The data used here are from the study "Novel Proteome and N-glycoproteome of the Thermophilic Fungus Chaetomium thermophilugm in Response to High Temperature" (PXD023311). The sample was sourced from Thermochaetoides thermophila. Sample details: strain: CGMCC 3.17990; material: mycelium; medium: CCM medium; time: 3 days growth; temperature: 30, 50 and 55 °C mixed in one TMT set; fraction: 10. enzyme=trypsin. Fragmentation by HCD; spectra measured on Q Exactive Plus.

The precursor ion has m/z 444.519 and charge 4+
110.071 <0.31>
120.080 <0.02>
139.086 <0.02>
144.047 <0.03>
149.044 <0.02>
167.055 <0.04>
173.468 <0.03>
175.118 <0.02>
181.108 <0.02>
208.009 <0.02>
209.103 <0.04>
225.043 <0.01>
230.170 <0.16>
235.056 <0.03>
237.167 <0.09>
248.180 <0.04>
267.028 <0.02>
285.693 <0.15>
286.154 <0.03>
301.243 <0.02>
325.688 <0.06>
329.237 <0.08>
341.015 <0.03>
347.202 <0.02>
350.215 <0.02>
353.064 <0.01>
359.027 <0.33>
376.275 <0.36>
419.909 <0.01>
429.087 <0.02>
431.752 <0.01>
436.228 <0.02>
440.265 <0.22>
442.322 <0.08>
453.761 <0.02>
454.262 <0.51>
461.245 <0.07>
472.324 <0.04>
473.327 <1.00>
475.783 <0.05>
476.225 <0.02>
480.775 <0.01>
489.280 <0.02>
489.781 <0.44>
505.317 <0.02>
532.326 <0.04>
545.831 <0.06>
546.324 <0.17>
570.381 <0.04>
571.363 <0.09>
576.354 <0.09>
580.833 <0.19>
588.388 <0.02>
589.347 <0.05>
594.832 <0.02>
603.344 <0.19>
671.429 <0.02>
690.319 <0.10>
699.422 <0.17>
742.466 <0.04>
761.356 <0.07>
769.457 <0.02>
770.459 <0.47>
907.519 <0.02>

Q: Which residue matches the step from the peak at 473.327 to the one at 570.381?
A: The difference is 97.054, which corresponds to proline (P), residue mass 97.053.

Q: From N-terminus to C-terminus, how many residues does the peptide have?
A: Peptide length = 12 residues.

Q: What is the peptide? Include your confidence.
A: [TMT6plex]-VLEQAHALNPPK[TMT6plex]
ID confidence: 99%
Alternatives: nothing close

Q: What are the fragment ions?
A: y1 +K[TMT6plex] = 376.275; y2 +P = 473.327; y2++ = 237.167; y3 +P = 570.381; y3++ = 285.693; b1 +[TMT6plex]-V = 329.237; b2 +L = 442.322; b3 +E = 571.363; b4 +Q = 699.422; b5 +A = 770.459; b6 +H = 907.519; b6++ = 454.262; b7++ +A = 489.781; b8++ +L = 546.324; b9++ +N = 603.344; b7-H2O++ = 480.775; b9-NH3++ = 594.832; a1 = 301.243; a4 = 671.429; a5 = 742.466; precursor-NH3++++ = 440.265; int(AH-CO) = 181.108; int(AH) = 209.103; int(HALN) = 436.228; immonium H = 110.071; tag ion = 230.170

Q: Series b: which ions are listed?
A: b1, b2, b3, b4, b5, b6, b7, b8 and b9.

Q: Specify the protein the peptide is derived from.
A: FAD-binding PCMH-type domain-containing protein (CTHT_0069200, G0SH96, Chaetomium thermophilum), residues 230 to 241.